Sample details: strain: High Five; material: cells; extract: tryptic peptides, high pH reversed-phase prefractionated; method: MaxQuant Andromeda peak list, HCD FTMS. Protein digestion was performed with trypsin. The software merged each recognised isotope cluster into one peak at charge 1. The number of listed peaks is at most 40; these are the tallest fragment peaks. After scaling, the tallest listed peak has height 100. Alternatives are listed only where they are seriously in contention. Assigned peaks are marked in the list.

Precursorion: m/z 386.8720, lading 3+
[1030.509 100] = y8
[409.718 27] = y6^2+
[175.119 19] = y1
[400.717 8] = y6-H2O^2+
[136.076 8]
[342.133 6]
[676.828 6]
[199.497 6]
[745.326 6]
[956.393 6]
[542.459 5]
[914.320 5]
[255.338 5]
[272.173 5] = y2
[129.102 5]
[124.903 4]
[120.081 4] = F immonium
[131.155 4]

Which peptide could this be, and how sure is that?
KPDEFNRPR, 0.99

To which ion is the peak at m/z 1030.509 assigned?
The annotation at m/z 1030.509 is y8, which stands for the last 8 residues (PDEFNRPR), charge 1+.

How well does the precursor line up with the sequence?
0.0 ppm, based on a calculated m/z of 386.8720.

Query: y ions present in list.
y1, y2, y6 and y8.

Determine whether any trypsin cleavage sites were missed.
No missed sites.